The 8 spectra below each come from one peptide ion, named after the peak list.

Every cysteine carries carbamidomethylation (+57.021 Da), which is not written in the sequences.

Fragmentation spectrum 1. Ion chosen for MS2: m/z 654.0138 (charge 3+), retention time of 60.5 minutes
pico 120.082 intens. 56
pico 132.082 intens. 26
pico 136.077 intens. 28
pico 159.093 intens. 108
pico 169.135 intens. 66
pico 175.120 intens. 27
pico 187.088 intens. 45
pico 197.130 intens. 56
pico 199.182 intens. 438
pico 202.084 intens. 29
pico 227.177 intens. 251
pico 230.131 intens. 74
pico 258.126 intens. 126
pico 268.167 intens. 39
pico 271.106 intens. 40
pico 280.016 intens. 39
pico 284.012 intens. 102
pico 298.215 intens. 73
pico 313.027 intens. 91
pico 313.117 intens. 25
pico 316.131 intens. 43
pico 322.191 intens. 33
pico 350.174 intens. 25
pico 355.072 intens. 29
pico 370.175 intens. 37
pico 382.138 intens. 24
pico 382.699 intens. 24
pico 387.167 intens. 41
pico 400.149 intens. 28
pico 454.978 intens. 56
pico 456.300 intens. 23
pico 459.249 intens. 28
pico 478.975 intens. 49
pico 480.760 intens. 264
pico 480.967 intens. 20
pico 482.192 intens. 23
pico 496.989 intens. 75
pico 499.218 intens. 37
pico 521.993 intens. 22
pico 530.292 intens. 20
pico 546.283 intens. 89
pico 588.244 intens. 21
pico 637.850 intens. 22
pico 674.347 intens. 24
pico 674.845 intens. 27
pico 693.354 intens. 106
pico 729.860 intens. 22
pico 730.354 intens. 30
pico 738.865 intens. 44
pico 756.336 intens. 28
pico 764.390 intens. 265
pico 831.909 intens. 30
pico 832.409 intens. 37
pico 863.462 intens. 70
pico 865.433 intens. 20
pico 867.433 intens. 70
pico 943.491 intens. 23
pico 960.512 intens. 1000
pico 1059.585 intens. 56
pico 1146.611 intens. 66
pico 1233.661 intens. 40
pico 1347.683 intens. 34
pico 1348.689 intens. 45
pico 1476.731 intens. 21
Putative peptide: LIAWENSSVPVAFSHFR (confidence 0.99)
Modified residues: none; Elemental formula: C92H134N24O24; Calculated mass: 1959.0003 Da; Precursor mass error: +9.8 ppm; Share of listed intensity explained: 81%; From protein: N-alpha-acetyltransferase 40 (NAA40, Q86UY6); Residues the ladder does not order: none
Matched peaks: {"y1": 175.12, "y2": 322.19, "y3": 459.25, "y3^2": 230.13, "y4": 546.28, "y5": 693.35, "y6": 764.39, "y6^2": 382.70, "y7": 863.46, "y8": 960.51, "y8^2": 480.76, "y9": 1059.59, "y9^2": 530.29, "y10": 1146.61, "y11": 1233.66, "y12": 1347.68, "y12^2": 674.35, "y13": 1476.73, "y13^2": 738.87, "y14^2": 831.91, "y15^2": 867.43, "b2": 227.18, "b3": 298.22, "y8-NH3": 943.49, "y13-H2O^2": 729.86, "y13-NH3^2": 730.35, "a2": 199.18, "internal-VP-CO": 169.14, "internal-VP": 197.13, "internal-NS": 202.08, "internal-AW": 258.13, "internal-PVA": 268.17, "internal-WE": 316.13, "internal-AWE": 387.17, "immonium F": 120.08, "immonium W": 159.09, "y12^2+i": 674.85, "y14^2+i": 832.41, "y12+i": 1348.69}

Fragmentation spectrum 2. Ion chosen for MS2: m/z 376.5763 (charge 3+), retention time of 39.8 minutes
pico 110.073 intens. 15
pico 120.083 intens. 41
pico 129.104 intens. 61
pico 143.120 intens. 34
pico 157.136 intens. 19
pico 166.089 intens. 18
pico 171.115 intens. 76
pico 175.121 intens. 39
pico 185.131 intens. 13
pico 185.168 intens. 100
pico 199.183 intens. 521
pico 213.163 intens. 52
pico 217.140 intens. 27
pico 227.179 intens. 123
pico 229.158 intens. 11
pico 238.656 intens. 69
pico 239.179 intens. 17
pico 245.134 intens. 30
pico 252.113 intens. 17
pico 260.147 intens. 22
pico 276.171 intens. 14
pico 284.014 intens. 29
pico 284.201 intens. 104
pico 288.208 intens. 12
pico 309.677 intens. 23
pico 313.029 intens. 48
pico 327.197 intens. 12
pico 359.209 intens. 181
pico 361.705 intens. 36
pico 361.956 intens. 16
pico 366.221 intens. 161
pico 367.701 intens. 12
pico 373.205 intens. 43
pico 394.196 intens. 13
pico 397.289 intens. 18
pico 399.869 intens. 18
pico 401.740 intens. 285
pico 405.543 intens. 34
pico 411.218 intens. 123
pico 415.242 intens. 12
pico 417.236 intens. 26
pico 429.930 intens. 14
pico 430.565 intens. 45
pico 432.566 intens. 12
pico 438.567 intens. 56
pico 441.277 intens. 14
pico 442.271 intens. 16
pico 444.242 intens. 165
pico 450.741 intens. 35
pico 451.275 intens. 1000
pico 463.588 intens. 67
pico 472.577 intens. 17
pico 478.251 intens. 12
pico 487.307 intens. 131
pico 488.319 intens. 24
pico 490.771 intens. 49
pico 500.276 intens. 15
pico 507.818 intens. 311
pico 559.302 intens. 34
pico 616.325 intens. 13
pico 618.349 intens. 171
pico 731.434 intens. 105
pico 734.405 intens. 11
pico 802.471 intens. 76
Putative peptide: LLVALMGVRR (confidence 0.99)
Modified residues: none; Elemental formula: C50H94N16O11S; Calculated mass: 1126.7009 Da; Precursor mass error: +5.5 ppm; Share of listed intensity explained: 64%; Residues the ladder does not order: G7-R9
Matched peaks: {"y1": 175.12, "y4": 487.31, "y5": 618.35, "y5^2": 309.68, "y6": 731.43, "y6^2": 366.22, "y7": 802.47, "y7^2": 401.74, "y8^2": 451.28, "y9^2": 507.82, "b2": 227.18, "b4": 397.29, "a2": 199.18, "internal-LM": 245.13, "internal-MGVR": 444.24}

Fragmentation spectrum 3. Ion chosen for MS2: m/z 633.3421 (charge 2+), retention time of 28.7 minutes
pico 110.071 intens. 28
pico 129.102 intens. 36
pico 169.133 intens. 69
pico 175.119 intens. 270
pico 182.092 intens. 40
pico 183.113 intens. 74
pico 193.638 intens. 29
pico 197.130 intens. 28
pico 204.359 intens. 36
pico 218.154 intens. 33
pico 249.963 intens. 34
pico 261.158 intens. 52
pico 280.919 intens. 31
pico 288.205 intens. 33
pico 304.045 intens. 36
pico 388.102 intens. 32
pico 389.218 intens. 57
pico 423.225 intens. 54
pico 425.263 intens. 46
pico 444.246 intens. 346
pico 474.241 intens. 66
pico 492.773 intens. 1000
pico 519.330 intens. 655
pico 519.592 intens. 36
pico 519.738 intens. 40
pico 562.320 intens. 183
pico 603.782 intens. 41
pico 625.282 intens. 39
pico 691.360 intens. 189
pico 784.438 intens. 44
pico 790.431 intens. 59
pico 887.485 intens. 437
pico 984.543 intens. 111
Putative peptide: [-17.0265]-QAVPPVEHHLR (confidence 0.99)
Modified residues: cyclisation to pyroglutamate on the N-terminus; Elemental formula: C57H88N18O15; Calculated mass: 1264.6677 Da; Precursor mass error: +1.6 ppm; Share of listed intensity explained: 67%; From protein: Hexosaminidase D (HEXD, Q8WVB3); Residues the ladder does not order: Q1-V3
Matched peaks: {"y1": 175.12, "y2": 288.21, "y3": 425.26, "y4": 562.32, "y5": 691.36, "y6": 790.43, "y7": 887.49, "y7^2": 444.25, "y8": 984.54, "y8^2": 492.77, "internal-VP-CO": 169.13, "internal-VP": 197.13, "internal-PPVE": 423.23, "immonium H": 110.07}

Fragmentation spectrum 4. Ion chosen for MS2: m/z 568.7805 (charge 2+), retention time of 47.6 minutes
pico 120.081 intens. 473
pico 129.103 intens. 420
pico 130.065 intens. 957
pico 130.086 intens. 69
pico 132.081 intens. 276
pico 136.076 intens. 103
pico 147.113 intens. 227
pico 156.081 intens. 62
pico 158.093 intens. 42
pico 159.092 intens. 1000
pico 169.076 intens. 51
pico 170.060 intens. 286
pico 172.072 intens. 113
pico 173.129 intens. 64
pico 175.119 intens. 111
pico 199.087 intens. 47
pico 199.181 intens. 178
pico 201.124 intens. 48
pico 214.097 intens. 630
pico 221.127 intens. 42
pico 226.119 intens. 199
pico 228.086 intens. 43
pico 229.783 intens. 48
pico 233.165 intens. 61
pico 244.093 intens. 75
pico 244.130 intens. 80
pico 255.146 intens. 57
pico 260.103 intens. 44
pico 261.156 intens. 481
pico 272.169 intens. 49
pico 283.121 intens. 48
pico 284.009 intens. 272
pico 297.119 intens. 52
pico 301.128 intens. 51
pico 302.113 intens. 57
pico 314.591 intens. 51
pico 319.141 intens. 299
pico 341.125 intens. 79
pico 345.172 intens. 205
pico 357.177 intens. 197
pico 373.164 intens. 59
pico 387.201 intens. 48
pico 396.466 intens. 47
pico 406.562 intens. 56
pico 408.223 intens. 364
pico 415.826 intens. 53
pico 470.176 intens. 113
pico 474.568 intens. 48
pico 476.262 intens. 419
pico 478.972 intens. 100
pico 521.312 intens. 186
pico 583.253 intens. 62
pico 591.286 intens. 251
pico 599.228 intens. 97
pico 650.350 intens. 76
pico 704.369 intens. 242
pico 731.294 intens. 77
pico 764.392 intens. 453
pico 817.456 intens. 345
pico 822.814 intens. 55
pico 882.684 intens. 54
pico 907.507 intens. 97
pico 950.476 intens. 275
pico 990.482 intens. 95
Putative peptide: WWNELFNK (confidence 0.99)
Modified residues: none; Elemental formula: C56H73N13O13; Calculated mass: 1135.5451 Da; Precursor mass error: +1.2 ppm; Share of listed intensity explained: 42%; From protein: G patch domain-containing protein 4 (GPATCH4, Q5T3I0); Residues the ladder does not order: none
Matched peaks: {"y1": 147.11, "y2": 261.16, "y3": 408.22, "y4": 521.31, "y5": 650.35, "y6": 764.39, "y7": 950.48, "b2": 373.16, "y1-H2O": 129.10, "y1-NH3": 130.09, "y2-NH3": 244.13, "b3-NH3": 470.18, "b4-NH3": 599.23, "a2": 345.17, "internal-NEL": 357.18, "immonium F": 120.08, "immonium W": 159.09}

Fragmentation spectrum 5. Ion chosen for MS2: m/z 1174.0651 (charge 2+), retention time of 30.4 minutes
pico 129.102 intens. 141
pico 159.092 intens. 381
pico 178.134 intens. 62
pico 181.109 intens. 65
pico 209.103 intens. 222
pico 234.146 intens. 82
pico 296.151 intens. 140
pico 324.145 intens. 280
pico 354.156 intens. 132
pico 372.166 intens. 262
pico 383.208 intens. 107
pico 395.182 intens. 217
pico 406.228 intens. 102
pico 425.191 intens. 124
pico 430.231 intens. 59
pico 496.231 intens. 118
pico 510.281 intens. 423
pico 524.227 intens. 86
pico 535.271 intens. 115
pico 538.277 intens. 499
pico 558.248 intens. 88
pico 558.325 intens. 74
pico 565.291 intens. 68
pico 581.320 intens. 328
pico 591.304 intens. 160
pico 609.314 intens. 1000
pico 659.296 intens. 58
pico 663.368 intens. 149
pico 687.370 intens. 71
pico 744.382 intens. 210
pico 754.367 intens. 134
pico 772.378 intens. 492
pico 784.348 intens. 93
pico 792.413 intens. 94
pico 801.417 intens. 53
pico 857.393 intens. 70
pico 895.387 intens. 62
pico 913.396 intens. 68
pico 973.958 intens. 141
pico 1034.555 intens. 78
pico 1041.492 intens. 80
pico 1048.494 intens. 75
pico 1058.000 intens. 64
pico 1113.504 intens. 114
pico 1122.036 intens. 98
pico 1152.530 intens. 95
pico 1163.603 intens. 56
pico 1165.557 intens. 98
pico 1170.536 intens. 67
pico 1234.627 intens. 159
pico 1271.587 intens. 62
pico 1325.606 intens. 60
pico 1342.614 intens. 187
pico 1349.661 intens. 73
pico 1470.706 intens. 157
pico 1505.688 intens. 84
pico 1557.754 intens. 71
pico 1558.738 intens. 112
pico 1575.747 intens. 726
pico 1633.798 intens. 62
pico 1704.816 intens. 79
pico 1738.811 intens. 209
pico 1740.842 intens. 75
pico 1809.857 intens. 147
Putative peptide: LTWHAYPEDAENKEKETAKS (confidence 0.99)
Modified residues: none; Elemental formula: C103H155N27O36; Calculated mass: 2346.1128 Da; Precursor mass error: +1.2 ppm; Share of listed intensity explained: 79%; From protein: Chromobox protein homolog 5 (CBX5, P45973); Residues the ladder does not order: L1-W3, P7-E8, N12-K13, T17-A18, K19-S20
Matched peaks: {"y2": 234.15, "y4": 406.23, "y5": 535.27, "y6": 663.37, "y7": 792.41, "y9": 1034.56, "y10": 1163.60, "y11": 1234.63, "y12": 1349.66, "y14": 1575.75, "y15": 1738.81, "y16": 1809.86, "y17^2": 973.96, "b4": 538.28, "b5": 609.31, "b6": 772.38, "b9": 1113.50, "y14-H2O": 1557.75, "y14-NH3": 1558.74, "y18-H2O^2": 1058.00, "b3-H2O": 383.21, "b5-H2O": 591.30, "b6-H2O": 754.37, "b18-H2O^2": 1048.49, "a4": 510.28, "a5": 581.32, "a6": 744.38, "parent-NH3^2": 1165.56, "internal-HA-CO": 181.11, "internal-HA": 209.10, "internal-WH-CO": 296.15, "internal-WH": 324.15, "internal-HAY": 372.17, "internal-WHA": 395.18, "internal-TWH": 425.19, "internal-KETA": 430.23, "internal-TWHA": 496.23, "internal-WHAY": 558.25, "immonium W": 159.09}

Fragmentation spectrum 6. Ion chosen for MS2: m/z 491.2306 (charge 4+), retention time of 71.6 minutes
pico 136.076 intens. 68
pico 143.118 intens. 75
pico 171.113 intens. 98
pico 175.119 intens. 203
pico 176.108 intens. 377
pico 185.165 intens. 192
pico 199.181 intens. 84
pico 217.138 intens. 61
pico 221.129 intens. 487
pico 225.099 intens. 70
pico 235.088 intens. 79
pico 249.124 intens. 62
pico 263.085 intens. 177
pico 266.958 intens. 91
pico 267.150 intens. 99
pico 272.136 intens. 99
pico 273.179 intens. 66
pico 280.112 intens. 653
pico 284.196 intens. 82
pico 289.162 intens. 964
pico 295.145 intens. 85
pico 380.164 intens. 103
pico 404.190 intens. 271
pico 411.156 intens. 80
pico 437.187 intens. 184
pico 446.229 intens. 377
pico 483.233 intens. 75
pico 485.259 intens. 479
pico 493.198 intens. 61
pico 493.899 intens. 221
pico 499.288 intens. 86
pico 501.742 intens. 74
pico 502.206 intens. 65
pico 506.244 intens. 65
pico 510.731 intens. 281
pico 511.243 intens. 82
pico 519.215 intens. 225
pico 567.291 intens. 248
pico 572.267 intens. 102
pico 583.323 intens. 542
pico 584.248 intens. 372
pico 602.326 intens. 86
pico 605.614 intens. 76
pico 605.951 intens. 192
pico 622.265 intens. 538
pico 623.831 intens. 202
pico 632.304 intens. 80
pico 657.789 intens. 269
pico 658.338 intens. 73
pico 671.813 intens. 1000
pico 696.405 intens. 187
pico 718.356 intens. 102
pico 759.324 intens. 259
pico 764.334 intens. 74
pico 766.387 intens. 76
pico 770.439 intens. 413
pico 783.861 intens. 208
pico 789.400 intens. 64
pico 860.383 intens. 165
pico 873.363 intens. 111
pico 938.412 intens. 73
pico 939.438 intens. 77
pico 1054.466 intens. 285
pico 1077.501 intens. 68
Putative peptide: FTFSHPNRDPMIDN[+0.9840]NR (confidence 0.98)
Modified residues: deamidation on N14; Elemental formula: C84H124N26O27S; Calculated mass: 1960.8850 Da; Precursor mass error: +4.2 ppm; Share of listed intensity explained: 31%; From protein: Protein arginine N-methyltransferase 5 (PRMT5, O14744); Residues the ladder does not order: P6-M11
Matched peaks: {"y1": 175.12, "y2": 289.16, "y3": 404.19, "y4": 519.22, "y5": 632.30, "y11^2": 671.81, "y12^3": 493.90, "y13^2": 783.86, "y15^3": 605.61, "b2": 249.12, "y2-NH3": 272.14, "a2": 221.13, "internal-PNRD": 483.23}

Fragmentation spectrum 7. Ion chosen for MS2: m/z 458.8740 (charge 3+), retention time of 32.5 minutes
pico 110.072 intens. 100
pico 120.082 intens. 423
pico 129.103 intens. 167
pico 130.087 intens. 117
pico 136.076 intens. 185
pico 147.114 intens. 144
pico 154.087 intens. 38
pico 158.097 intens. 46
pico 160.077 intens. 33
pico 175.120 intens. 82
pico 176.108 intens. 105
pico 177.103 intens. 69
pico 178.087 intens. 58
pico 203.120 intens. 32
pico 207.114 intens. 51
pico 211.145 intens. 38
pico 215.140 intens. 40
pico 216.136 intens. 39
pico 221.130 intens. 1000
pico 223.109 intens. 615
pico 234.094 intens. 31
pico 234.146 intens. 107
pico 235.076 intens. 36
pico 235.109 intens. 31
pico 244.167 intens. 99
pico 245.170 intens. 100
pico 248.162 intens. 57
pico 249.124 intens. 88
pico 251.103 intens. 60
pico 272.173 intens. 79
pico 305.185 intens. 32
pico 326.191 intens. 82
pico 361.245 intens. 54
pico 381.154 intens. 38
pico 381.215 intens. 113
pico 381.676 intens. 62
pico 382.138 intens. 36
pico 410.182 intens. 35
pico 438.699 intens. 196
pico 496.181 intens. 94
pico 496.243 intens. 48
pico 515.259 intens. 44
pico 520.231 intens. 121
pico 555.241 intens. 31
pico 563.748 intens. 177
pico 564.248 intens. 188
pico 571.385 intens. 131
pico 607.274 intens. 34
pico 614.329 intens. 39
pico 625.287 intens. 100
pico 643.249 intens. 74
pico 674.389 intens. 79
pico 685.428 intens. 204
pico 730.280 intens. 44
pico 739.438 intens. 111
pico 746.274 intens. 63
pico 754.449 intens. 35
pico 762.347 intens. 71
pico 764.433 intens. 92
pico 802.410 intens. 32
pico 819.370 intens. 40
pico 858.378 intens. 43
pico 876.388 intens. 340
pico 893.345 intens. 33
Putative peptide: TFSYGGHEDFSK (confidence 0.99)
Modified residues: none; Elemental formula: C62H83N15O21; Calculated mass: 1373.5888 Da; Precursor mass error: +8.3 ppm; Share of listed intensity explained: 68%; From protein: N-acetylaspartylglutamate synthase A (RIMKLA, Q8IXN7); Residues the ladder does not order: T1-F2
Matched peaks: {"y1": 147.11, "y2": 234.15, "y3": 381.22, "y4": 496.24, "y5": 625.29, "y6": 762.35, "y6^2": 381.68, "y7": 819.37, "y8": 876.39, "y8^2": 438.70, "y9^2": 520.23, "y10^2": 563.75, "b2": 249.12, "y1-H2O": 129.10, "y1-NH3": 130.09, "y2-H2O": 216.14, "y5-H2O": 607.27, "y8-H2O": 858.38, "a2": 221.13, "internal-FS-CO": 207.11, "internal-SY-CO": 223.11, "internal-FS": 235.11, "internal-SY": 251.10, "internal-GGHE": 381.15, "internal-HED": 382.14, "immonium H": 110.07, "immonium F": 120.08, "immonium Y": 136.08, "y10^2+i": 564.25}

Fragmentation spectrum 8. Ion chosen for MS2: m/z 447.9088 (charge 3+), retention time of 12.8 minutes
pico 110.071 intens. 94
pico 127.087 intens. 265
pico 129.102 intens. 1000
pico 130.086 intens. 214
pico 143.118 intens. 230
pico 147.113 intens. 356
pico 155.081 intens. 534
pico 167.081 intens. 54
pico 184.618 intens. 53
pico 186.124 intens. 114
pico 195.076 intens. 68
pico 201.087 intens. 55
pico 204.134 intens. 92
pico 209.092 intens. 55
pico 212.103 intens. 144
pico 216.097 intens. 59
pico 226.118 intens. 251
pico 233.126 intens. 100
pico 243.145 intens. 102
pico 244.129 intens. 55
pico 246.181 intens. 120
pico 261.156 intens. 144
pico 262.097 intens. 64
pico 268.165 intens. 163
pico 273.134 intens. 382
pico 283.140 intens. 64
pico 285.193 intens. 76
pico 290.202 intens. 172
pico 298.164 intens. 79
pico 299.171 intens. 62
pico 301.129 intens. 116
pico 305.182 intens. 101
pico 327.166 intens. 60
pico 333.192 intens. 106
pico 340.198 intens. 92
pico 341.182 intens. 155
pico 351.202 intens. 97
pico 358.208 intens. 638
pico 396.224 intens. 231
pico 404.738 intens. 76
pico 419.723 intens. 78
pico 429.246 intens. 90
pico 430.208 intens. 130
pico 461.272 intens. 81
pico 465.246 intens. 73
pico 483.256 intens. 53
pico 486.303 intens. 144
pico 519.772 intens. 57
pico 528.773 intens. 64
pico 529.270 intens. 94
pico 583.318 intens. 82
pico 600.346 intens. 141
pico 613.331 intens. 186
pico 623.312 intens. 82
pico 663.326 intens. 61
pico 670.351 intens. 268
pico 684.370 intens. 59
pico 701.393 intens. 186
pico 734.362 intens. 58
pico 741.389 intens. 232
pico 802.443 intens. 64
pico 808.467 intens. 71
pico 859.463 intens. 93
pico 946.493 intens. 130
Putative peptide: PGIQSGTTNKPNK (confidence 0.99)
Modified residues: none; Elemental formula: C56H96N18O20; Calculated mass: 1340.7048 Da; Precursor mass error: -0.2 ppm; Share of listed intensity explained: 59%; From protein: Filamin-A (FLNA, P21333); Residues the ladder does not order: P1-G2
Matched peaks: {"y1": 147.11, "y2": 261.16, "y3": 358.21, "y4": 486.30, "y5": 600.35, "y6": 701.39, "y6^2": 351.20, "y7": 802.44, "y8": 859.46, "y9": 946.49, "b2": 155.08, "b3": 268.17, "b4": 396.22, "b5": 483.26, "y1-H2O": 129.10, "y1-NH3": 130.09, "y2-H2O": 243.15, "y2-NH3": 244.13, "y3-H2O": 340.20, "y3-NH3": 341.18, "y5-NH3": 583.32, "y6-NH3": 684.37, "y10-H2O^2": 528.77, "y10-NH3^2": 529.27, "b5-H2O": 465.25, "b7-H2O": 623.31, "a2": 127.09, "internal-PN": 212.10, "internal-QS": 216.10, "internal-GIQ": 299.17}

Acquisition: The analysed material came from Homo sapiens. Fragment ions were generated by HCD.